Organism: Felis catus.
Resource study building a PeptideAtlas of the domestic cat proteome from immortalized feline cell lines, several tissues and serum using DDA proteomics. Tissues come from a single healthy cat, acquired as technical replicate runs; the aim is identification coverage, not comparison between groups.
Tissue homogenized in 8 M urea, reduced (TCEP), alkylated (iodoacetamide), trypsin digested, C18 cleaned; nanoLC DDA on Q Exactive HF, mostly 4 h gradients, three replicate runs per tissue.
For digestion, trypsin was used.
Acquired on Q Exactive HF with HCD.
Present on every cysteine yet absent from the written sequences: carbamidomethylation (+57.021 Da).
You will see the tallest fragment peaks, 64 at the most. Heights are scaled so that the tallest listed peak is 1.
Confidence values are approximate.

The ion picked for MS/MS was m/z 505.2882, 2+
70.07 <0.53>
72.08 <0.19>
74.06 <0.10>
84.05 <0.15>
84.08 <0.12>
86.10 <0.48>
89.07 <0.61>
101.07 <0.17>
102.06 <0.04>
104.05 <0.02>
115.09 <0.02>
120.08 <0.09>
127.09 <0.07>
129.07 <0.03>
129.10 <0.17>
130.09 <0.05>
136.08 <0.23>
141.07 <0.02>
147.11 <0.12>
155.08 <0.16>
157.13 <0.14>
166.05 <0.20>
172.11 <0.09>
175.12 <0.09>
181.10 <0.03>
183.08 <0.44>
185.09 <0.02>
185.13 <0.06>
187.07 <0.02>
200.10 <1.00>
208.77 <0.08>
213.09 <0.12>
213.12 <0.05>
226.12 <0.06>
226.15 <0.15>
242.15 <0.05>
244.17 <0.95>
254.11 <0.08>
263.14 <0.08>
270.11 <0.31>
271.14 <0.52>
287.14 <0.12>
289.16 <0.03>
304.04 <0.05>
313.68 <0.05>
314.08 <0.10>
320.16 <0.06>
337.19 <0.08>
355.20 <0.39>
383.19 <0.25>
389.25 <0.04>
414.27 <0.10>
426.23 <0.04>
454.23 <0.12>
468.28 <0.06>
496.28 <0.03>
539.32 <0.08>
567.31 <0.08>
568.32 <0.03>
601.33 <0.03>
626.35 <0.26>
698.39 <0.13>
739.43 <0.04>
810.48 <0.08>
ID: AQALPN(deam)GIPK
Match confidence: 98%
Also possible: nothing close
PTMs: deamidation on N6; Calculated mass: 1008.5604 Da; Neutral mass: 1008.562 Da
Assigned peaks: b2 200.10, y2 244.17, immonium P 70.07, b3 271.14, immonium L/I 86.10, b2-NH3 183.08, int(PN(deam)G) 270.11, y6 626.35, int(LPN(deam)G) 383.19, y1-H2O 129.10, immonium Q 101.07, immonium Q-NH3 84.05, y2-H2O 226.15, int(AL-CO) 157.13, int(PN(deam)) 213.09, y1 147.11, immonium K-NH3 84.08, y4 414.27, a2 172.11, b3-NH3 254.11, y8 810.48, int(AL) 185.13, y1-NH3 130.09, y6²⁺ 313.68, y7 739.43, parent-H2O²⁺ 496.28, int(PN(deam)-CO) 185.09